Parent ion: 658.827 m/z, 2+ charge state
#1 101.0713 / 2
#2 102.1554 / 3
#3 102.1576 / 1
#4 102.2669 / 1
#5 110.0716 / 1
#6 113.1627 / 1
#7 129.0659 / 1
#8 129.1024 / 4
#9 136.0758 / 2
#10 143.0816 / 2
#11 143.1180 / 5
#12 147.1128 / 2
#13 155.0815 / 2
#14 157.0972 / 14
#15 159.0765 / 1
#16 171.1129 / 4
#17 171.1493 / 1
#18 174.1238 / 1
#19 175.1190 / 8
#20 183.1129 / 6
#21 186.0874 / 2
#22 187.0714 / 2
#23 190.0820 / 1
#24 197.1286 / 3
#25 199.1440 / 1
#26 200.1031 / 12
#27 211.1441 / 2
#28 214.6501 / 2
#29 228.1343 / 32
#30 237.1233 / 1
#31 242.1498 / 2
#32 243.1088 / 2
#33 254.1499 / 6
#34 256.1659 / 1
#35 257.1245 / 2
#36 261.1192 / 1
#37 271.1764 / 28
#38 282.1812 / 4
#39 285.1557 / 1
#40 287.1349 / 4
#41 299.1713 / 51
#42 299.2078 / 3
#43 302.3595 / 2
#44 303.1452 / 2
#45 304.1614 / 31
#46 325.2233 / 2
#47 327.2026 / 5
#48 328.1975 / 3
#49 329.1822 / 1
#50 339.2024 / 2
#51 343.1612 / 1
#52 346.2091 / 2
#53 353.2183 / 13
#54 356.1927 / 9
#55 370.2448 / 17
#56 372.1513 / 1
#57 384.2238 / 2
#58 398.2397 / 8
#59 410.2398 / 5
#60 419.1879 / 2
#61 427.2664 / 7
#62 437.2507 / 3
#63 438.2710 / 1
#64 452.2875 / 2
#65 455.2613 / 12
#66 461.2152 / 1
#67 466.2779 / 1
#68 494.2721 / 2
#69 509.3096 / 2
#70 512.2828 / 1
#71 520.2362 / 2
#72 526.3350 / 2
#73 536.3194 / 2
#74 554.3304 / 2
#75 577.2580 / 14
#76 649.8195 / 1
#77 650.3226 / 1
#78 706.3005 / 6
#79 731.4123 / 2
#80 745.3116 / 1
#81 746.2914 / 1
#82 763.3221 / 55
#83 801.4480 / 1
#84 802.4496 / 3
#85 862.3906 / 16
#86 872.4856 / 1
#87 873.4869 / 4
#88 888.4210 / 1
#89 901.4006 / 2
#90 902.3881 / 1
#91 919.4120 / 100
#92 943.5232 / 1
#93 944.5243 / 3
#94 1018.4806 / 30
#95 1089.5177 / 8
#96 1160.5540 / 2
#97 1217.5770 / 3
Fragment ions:
ion	m/z
y(1) +R	175.1190
y(2) +E	304.1614
y(3) +D	419.1879
y(4) +T	520.2362
y(5) +G	577.2580
y(6) +E	706.3005
y(7) +G	763.3221
y(8) +V	862.3906
y(9) +G	919.4120
y(10) +V	1018.4806
y(11) +A	1089.5177
y(12) +A	1160.5540
y(13) +G	1217.5770
b(2) +VG	157.0972
b(3) +A	228.1343
b(4) +A	299.1713
b(5) +V	398.2397
b(6) +G	455.2613
b(7) +V	554.3304
y(2)-NH3	287.1349
y(7)-H2O	745.3116
y(7)-NH3	746.2914
y(9)-H2O	901.4006
y(9)-NH3	902.3881
b(6)-H2O	437.2507
b(7)-H2O	536.3194
a(2)	129.1024
a(4)	271.1764
a(5)	370.2448
a(6)	427.2664
a(7)	526.3350
precursor-H2O^2+	649.8195
internal GA-CO	101.0713
internal GA	129.0659
internal AA	143.0816
internal AV-CO	143.1180
internal GT	159.0765
internal AV	171.1129
internal GE	187.0714
internal GAA	200.1031
internal AAV	242.1498
internal VGV	256.1659
internal AVGV	327.2026
internal GVGE	343.1612
precursor-H2O^2+ isotope	650.3226
Possible sequences: {"VGAAVGVGEGTDER": "secure, 99%"}
PTMs: none | Elemental formula: C53H89N17O22 | Calculated monoisotopic mass: 1315.6368 Da | Intensity explained: 80% | Bond coverage: 13 of 13 | Source protein: Inosine-5'-monophosphate dehydrogenase (guaB, A0A2S6EYA9) | Protein positions: 220-233 | Species: Legionella pneumophila | Measured neutral mass: 1315.639 Da

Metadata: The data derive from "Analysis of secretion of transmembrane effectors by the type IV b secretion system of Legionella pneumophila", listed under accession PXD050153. The origin of the sample is Legionella pneumophila. The study asks how transmembrane-domain effectors of Legionella pneumophila are secreted by the type IVb (Dot/Icm) secretion system. Bacterial crude membranes were separated on a sucrose density gradient into 12 fractions, and fractions were analysed by in-gel digestion and LC-MS/MS to profile effector localisation. Some inner membrane samples were urea-extracted before analysis. Cleavage enzyme: trypsin. For these measurements the instrument was Q Exactive and fragmentation was done by HCD.